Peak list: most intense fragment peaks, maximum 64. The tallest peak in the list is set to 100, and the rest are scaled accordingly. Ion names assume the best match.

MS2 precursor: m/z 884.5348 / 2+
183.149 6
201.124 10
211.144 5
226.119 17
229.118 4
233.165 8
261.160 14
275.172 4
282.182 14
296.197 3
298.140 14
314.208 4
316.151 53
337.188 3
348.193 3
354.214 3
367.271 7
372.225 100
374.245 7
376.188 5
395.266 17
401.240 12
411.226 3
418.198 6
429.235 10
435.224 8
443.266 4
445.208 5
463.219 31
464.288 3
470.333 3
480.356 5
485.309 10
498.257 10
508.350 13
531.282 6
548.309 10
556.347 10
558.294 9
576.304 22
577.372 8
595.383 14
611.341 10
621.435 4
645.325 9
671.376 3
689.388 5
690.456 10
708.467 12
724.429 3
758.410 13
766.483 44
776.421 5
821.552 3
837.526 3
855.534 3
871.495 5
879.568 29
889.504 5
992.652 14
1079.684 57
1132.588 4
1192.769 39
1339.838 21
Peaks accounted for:
ion	m/z
y2 +QK	275.17
y3 +P	372.23
y4 +I	485.31
y5 +A	556.35
y7 +PI	766.48
y8 +L	879.57
y9 +I	992.65
y10 +S	1079.68
y11 +I	1192.77
y12 +F	1339.84
b2 +IS	201.12
b3 +D	316.15
b4 +L	429.24
b5 +F	576.30
b6 +I	689.39
b7 +S	776.42
b8 +I	889.50
y3-H2O	354.21
b3-H2O	298.14
b4-H2O	411.23
b5-H2O	558.29
b6-H2O	671.38
b7-H2O	758.41
b8-H2O	871.50
a4	401.24
a5	548.31
int. LP-CO	183.15
int. LP	211.14
int. PQ	226.12
int. DL	229.12
int. LF-CO	233.17
int. LF	261.16
int. PIA	282.18
int. ISI-H2O	296.20
int. ISI	314.21
int. FIS	348.19
int. LFI	374.25
int. DLF	376.19
int. LPIA	395.27
int. SDLF	463.22
First choice: ISDLFISILPIAIPQK, 99%
Theoretical neutral mass: 1767.0546 Da; Error: +0.2 ppm; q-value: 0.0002; From protein: Maintenance of telomere capping protein 1 (MTC1, P47018); Residues: 345-360; Organism: Saccharomyces cerevisiae; Measured neutral mass: 1767.055 Da; Order not fixed by the main ion series: I1-S2, P10-I11, Q15-K16

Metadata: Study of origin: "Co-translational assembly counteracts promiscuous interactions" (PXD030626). Sampled organism(s): Saccharomyces cerevisiae. The proteins had been digested by trypsin. What were the spectra measured on? Orbitrap Fusion Lumos. Processing: isotope clusters collapsed and converted to charge 1; other peaks left as measured.